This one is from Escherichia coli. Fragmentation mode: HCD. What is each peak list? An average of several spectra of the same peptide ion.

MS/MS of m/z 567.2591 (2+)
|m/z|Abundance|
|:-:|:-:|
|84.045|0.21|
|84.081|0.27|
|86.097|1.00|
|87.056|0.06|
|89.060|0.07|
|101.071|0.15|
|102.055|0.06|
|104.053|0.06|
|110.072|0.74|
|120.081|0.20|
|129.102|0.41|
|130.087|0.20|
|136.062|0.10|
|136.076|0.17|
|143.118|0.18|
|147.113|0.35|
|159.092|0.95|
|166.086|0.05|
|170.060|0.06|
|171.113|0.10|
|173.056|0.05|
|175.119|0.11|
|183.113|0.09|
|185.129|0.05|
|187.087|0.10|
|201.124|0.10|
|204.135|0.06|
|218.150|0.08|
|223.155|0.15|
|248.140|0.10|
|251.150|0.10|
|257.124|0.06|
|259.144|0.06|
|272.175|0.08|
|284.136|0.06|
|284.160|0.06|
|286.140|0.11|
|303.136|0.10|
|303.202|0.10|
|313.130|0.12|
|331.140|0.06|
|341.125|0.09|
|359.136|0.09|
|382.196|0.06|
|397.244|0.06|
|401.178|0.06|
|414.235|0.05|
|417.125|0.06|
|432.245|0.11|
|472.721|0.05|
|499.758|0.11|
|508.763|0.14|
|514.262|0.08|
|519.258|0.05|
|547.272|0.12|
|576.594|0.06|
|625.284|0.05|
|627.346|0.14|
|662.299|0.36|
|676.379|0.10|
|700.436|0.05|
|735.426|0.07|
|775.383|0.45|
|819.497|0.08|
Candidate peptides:
1. N[+0.9840]GWLDDEGVK | 99%
Modifications: deamidation on N1 | Chemical formula: C49H72N12O19 | Theoretical neutral mass: 1132.5037 Da | Bond coverage: 7 of 9 | From protein: Glucose-1-phosphate thymidylyltransferase 2 (rffH, P61887) | Position in protein: 258-267 | Organism: Escherichia coli | Stretches of unproven order: N1-G2, G8-V9
Fragment assignments: 84.045 -> imm. E-H2O, 84.081 -> imm. K-NH3, 86.097 -> imm. L/I, 102.055 -> imm. E, 129.102 -> y1-H2O, 130.087 -> y1-NH3, 147.113 -> y1, 159.092 -> imm. W, 173.056 -> b2, 286.140 -> EGV internal, 303.202 -> y3, 331.140 -> a3, 341.125 -> b3-H2O, 359.136 -> b3, 414.235 -> y4-H2O, 417.125 -> DDEG internal, 432.245 -> y4, 472.721 -> y8-NH3^2, 547.272 -> y5, 662.299 -> y6, 775.383 -> y7